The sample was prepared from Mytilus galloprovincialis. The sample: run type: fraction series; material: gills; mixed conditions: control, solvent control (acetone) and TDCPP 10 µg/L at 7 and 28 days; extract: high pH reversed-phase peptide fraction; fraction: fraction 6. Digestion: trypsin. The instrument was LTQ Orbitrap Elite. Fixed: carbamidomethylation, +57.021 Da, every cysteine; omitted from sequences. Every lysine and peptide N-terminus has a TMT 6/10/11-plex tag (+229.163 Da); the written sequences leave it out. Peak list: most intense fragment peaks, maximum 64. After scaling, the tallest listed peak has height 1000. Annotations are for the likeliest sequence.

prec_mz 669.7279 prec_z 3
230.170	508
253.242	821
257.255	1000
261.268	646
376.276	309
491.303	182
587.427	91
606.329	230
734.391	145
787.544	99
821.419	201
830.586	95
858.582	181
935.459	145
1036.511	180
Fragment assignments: y1 376.276; y2 491.303; y3 606.329; y4 734.391; y5 821.419; y6 935.459; y7 1036.511; b1 587.427; b3 787.544; b4 858.582; a4 830.586; intact tag 230.170
Top hit: KLSAITNSQDDK
Probability: 99%
Mods: only the fixed ones | Matched intensity: 49% | Bond coverage: 10 of 11 | Source protein: Transglutaminase 1 (MGAL_10B017019, A0A8B6CK43) | Position in protein: 212-223 | Taxon: Mytilus galloprovincialis